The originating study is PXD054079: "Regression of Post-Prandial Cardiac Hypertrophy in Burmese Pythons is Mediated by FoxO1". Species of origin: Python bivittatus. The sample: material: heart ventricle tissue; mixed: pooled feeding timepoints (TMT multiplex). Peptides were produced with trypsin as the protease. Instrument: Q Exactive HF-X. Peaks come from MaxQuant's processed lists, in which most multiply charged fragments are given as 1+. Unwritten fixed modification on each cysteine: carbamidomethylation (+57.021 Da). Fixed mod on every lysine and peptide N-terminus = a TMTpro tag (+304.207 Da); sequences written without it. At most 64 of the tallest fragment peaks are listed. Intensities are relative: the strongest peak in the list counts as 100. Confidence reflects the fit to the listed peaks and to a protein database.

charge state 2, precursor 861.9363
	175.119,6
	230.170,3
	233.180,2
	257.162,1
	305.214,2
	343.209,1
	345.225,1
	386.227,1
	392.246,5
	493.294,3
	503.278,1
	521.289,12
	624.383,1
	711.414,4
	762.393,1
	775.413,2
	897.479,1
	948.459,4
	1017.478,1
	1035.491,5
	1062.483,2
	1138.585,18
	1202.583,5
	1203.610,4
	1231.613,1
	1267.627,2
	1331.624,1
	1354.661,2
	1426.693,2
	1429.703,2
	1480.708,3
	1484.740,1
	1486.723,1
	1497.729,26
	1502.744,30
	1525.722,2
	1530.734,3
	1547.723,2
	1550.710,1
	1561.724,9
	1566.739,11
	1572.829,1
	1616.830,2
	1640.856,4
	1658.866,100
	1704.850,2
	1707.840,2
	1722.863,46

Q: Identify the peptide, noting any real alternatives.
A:
#1 SEPGSGESPVM(ox)AVR, confident, 99%

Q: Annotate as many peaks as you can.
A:
- y1+, 175.119
- y2-NH3+, 257.162
- tag ion, 305.214
- y3+, 345.225
- b1+, 392.246
- a2+, 493.294
- b2-H2O+, 503.278
- b2+, 521.289
- y6-CH4SO+, 624.383
- y7-CH4SO+, 711.414
- b5+, 762.393
- y7+, 775.413
- y9-CH4SO+, 897.479
- b7+, 948.459
- b8-H2O+, 1017.478
- b8+, 1035.491
- y12-CH4SO+, 1138.585
- y12+, 1202.583
- a10+, 1203.610
- b10+, 1231.613
- y13-CH4SO+, 1267.627
- y13+, 1331.624
- b13-H2O+, 1530.734
- parent+, 1722.863

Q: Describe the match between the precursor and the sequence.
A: Using the theoretical m/z of 861.9362, one obtains an error of +0.1 ppm.

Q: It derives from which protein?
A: non-specific serine/threonine protein kinase (SPEG, A0A9F5IYB1), residues 2572 to 2585.